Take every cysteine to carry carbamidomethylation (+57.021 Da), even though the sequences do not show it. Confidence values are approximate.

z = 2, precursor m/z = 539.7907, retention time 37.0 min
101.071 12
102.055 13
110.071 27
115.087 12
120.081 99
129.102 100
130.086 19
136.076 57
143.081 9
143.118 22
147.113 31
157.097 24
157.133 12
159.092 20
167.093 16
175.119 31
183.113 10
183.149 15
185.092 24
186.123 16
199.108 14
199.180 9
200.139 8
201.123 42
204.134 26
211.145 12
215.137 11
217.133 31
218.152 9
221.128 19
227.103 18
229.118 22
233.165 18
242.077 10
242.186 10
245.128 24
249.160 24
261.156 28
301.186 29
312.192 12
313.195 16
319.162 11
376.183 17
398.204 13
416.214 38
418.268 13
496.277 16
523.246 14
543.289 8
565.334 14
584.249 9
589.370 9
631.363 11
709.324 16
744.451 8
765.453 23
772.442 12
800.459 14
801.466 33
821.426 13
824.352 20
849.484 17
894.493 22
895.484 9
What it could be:
1. SPESLFSLAK - 0.99
Formula: C49H79N11O16; Precursor mass error: -3.5 ppm; Explained intensity: 35%; Bond coverage: 7 of 9; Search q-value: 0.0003
Assigned peaks: 102.055 (E immonium), 120.081 (F immonium), 129.102 (y1-H2O), 130.086 (y1-NH3), 147.113 (y1), 157.097 (a2), 185.092 (b2), 200.139 (y2-H2O), 201.123 (y2-NH3), 218.152 (y2), 418.268 (y4), 496.277 (y9²⁺), 565.334 (y5), 765.453 (y7), 894.493 (y8)

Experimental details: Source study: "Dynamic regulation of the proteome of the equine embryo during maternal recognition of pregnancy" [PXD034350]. The analysed material came from Equus caballus. Conditions of this sample: material: embryo (conceptus). The proteins were cleaved with trypsin. The peptide ions were fragmented by HCD; the mass spectrometer was Q Exactive HF.